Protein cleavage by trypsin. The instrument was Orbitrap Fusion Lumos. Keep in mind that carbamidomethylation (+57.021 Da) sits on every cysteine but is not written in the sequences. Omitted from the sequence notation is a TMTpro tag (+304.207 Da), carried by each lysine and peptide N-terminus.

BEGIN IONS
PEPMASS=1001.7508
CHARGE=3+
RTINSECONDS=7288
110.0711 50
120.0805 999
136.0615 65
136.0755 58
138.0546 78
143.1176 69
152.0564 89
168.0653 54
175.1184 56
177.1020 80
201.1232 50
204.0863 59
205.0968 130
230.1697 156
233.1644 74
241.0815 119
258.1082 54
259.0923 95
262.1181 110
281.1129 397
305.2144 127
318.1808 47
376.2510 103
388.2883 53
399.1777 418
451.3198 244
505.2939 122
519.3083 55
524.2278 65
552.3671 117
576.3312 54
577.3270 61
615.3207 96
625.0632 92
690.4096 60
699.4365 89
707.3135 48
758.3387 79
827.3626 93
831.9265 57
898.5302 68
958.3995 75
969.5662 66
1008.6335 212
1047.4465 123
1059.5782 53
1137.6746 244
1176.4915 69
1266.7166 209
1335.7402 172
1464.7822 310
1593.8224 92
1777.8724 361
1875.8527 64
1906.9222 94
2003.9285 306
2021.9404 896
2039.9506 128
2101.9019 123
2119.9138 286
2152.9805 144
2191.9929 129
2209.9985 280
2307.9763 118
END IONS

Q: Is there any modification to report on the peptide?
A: Yes, the peptide bears phosphorylation on S7 and phosphorylation on S10.

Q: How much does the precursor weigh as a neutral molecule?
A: Neutral mass: 3002.231 Da; formula: (m/z − 1.00728) × 3.

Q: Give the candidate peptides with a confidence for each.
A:
- AEAKEES(ph)EES(ph)DEDMGFGLFD, near certain

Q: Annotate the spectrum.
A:
y2 +FD 281.1129
b1 +A 376.2510
b2 +E 505.2939
b3 +A 576.3312
b4 +K 1008.6335
b5 +E 1137.6746
b6 +E 1266.7166
b7-H3PO4 1335.7402
b8-H3PO4 1464.7822
b9-H3PO4 1593.8224
b11-H3PO4 1875.8527
b13-H3PO4 2119.9138
b15-H3PO4 2307.9763
int. GFG 262.1181
int. FGL 318.1808
Imm-F 120.0805
tag ion 305.2144

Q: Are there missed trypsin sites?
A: The count is 1, after K4.

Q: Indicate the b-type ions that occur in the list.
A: b1, b2, b3, b4, b5 and b6.

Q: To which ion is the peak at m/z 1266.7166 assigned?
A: m/z 1266.7166 = b6; the first 6 residues (AEAKEE), charge 1+.

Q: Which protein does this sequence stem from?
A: Large ribosomal subunit protein uL10 (Rplp0, P14869), residues 298 to 317.